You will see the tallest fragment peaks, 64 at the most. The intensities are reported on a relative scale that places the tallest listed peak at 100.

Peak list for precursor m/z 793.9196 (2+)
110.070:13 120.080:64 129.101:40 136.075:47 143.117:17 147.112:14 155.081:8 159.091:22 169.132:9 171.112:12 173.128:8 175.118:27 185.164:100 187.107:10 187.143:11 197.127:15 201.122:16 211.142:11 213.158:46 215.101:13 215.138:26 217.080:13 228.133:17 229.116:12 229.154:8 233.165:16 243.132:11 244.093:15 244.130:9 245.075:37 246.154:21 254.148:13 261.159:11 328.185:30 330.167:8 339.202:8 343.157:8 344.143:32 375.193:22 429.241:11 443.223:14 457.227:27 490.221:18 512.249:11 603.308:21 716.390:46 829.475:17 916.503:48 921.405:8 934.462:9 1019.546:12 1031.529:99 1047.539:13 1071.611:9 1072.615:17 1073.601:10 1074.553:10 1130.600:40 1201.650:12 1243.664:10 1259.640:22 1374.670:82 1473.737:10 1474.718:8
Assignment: IVDEVDSILIDEAR (confidence 70%) or LVDEVDSILIDEAR (confidence 30%)
Leucine and isoleucine cannot be told apart here.
Neutral mass: 1585.825 Da
Labelled peaks for the first candidate:
173.128: int(SI-CO)
175.118: y1+
185.164: a2+
187.107: int(VD-CO)
201.122: int(SI)
213.158: b2+
215.101: int(VD)
217.080: int(DE-CO)
229.116: int(EV)
245.075: int(DE)
246.154: y2+
328.185: b3+
344.143: int(VDE)
375.193: y3+
457.227: b4+
490.221: y4+
603.308: y5+
716.390: y6+
829.475: y7+
916.503: y8+
1031.529: y9+
1130.600: y10+
1259.640: y11+
1374.670: y12+
1473.737: y13+

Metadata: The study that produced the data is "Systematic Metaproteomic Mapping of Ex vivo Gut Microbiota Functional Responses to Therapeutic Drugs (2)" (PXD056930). Experimental condition: organism: human gut metagenome; material: feces (ex vivo cultured gut microbiota). The protease used was trypsin. Data were collected with HCD fragmentation on Orbitrap Exploris 480.